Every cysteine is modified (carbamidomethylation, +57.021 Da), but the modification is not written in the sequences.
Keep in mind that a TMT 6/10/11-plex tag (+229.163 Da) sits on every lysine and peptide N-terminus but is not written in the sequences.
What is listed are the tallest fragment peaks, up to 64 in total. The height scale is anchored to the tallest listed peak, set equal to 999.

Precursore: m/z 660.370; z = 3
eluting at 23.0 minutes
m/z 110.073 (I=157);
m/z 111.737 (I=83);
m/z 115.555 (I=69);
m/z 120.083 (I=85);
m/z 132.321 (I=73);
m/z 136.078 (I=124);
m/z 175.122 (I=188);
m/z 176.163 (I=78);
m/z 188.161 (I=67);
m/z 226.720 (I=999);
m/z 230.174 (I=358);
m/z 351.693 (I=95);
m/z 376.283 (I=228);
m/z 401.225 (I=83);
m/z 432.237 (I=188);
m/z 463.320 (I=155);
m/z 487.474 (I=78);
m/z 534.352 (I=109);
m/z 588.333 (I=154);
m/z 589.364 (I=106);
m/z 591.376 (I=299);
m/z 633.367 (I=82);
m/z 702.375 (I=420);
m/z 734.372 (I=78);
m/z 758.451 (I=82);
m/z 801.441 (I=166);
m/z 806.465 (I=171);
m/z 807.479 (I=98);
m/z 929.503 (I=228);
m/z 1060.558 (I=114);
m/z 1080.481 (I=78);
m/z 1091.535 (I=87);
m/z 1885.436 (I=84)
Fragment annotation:
b5: 702.375
intact tag: 230.174
y4: 591.376
y1: 376.283
b7: 929.503
b2: 432.237
y6: 806.465
b6: 801.441
y2: 463.320
b4: 588.333
b8: 1060.558
y3: 534.352
y6 iso1: 807.479
Candidate: SN[Deamidated]GVNVQMISQGASK [0.98]
Mods: deamidation on N2
Calculated mass: 1978.0559 Da
Cleavages seen: 11 of 14
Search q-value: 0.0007
Measured neutral mass: 1978.088 Da
Residues whose order the peaks leave open: S1-N2, G3-V4, S10-Q11

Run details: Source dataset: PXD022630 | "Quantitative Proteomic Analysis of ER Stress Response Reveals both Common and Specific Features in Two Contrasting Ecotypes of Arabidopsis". Origin (species): Arabidopsis thaliana. The study compares the proteome response to endoplasmic reticulum stress, induced by tunicamycin, in seedlings of two Arabidopsis ecotypes (Col and Ler) differing in stress sensitivity, with a bzip28 bzip60 double mutant in the Col background as a further control. Untreated and treated seedlings were analysed in three biological replicates using TMT isobaric labelling, so each run holds a mix of conditions. The sample: material: whole seedlings. Digestion was done with trypsin. Peptides were fragmented with HCD and the spectra were recorded on Q Exactive.